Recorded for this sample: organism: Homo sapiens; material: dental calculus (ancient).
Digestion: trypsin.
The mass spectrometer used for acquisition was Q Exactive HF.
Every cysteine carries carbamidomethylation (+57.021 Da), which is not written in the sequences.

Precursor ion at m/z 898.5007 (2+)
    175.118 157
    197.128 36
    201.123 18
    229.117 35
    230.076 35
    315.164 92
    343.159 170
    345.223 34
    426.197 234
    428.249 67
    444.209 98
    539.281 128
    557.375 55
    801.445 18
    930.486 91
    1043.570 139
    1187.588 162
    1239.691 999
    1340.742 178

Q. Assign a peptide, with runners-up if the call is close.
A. {"IDGGLTPVLEEDVIAVR": "90%"}

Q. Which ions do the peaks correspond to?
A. 1239.691 is y11; 1340.742 is y12; 343.159 is b4; 175.118 is y1; 1043.570 is y9; 539.281 is b6-18; 315.164 is a4; 930.486 is y8; 557.375 is y5; 197.128 is int(PV); 230.076 is int(DGG); 229.117 is b2; 345.223 is y3; 801.445 is y7; 201.123 is a2

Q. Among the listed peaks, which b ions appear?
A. b2 and b4.

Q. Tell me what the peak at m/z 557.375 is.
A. The peak at m/z 557.375 is y5: the last 5 residues (VIAVR), charge 1+.